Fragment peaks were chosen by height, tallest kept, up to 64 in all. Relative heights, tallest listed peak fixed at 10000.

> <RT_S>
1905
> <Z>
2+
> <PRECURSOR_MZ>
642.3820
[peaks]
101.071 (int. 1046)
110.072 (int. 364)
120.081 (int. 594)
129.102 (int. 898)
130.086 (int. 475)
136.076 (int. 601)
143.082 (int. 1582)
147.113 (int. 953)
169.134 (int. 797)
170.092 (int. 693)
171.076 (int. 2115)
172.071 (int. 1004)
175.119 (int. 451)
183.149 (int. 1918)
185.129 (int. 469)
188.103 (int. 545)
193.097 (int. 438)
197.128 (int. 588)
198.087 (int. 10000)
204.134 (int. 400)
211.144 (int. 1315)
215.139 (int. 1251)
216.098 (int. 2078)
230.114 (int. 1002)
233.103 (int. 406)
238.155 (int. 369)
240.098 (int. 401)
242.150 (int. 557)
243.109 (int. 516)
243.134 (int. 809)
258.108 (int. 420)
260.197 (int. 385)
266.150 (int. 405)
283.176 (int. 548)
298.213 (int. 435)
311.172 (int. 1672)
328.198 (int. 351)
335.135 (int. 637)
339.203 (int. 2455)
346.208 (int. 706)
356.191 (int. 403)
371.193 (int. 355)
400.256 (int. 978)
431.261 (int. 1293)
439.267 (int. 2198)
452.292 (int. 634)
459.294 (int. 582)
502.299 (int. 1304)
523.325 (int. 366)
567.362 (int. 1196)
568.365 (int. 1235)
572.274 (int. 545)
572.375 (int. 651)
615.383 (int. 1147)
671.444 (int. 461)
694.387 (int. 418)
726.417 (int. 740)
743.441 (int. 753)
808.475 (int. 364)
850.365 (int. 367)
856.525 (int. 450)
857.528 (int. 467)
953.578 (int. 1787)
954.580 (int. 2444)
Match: LEQELVLLAQK
Confidence: strong
Molecular formula: C58H102N14O18
Theoretical neutral mass: 1282.7497 Da
Share of listed intensity explained: 13%
Observed mass: 1282.749 Da
Order not fixed by the main ion series: L1-E2, E4-L5, A9-Q10
Peak assignments:
101.071,Imm-Q
129.102,y1-H2O
130.086,y1-NH3
147.113,y1
215.139,a2
243.134,b2
328.198,y3-H2O
346.208,y3
371.193,b3
459.294,y4
572.375,y5
671.444,y6

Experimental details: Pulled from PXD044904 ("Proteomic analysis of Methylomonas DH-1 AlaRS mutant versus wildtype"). Species of origin: Methylomonas sp. Sample details: strain: DH-1; material: cells; medium: nitrate mineral salts medium with 20% methane. The protease here was trypsin. Precursors were fragmented using HCD; instrument: Q Exactive Plus.